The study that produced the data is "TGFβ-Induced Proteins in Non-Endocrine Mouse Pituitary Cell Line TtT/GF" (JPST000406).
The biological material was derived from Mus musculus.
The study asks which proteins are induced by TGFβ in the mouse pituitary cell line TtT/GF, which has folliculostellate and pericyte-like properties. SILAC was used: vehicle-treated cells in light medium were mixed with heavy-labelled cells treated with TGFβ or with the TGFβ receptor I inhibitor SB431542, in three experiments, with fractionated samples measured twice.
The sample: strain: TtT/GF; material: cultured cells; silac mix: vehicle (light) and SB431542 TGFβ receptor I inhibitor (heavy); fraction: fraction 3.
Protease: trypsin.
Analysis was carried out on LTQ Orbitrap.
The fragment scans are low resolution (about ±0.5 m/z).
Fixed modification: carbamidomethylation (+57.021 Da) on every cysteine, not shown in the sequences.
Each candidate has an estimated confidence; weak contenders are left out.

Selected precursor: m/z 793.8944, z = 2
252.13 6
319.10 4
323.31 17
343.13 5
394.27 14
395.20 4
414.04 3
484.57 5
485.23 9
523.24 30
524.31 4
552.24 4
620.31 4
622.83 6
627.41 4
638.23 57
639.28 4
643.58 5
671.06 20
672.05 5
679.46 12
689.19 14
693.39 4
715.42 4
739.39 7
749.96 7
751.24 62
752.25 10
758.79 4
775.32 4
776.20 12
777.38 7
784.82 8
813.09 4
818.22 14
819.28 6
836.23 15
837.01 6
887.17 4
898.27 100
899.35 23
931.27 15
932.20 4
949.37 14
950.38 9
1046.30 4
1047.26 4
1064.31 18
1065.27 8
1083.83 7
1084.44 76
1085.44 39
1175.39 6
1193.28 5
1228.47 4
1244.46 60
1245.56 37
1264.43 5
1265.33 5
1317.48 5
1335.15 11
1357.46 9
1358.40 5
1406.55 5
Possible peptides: {"TGALCWFLDEAAAR(+6.02)": 0.99}
Molecular formula: C64[13C]6H105N19O21S; Theoretical neutral mass: 1585.7654 Da; Error: +5.5 ppm; Intensity explained: 87%; Backbone bonds with an ion: 11 of 13; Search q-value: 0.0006; Precursor neutral mass: 1585.774 Da
Ion assignments: y2+ (252.13) | y3+ (323.31) | b4+ (343.13) | y4+ (394.27) | y4+ M+1 (395.20) | b5-H2O+ (485.23) | y5+ (523.24) | y5+ M+1 (524.31) | y6-H2O+ (620.31) | y10++ (622.83) | y6+ (638.23) | y6+ M+1 (639.28) | b6-H2O+ (671.06) | b6-H2O+ M+1 (672.05) | y11++ (679.46) | b6+ (689.19) | y7+ (751.24) | y7+ M+1 (752.25) | precursor-H2O++ (784.82) | b7-H2O+ (818.22) | b7-H2O+ M+1 (819.28) | b7+ (836.23) | y8+ (898.27) | y8+ M+1 (899.35) | b8-H2O+ (931.27) | b8-H2O+ M+1 (932.20) | b8+ (949.37) | b8+ M+1 (950.38) | b9-H2O+ (1046.30) | b9-H2O+ M+1 (1047.26) | b9+ (1064.31) | b9+ M+1 (1065.27) | y9+ (1084.44) | y9+ M+1 (1085.44) | b10-H2O+ (1175.39) | b10+ (1193.28) | y10+ (1244.46) | y10+ M+1 (1245.56) | b11+ (1264.43) | b12-H2O+ (1317.48) | y11+ (1357.46) | y11+ M+1 (1358.40) | b13+ (1406.55)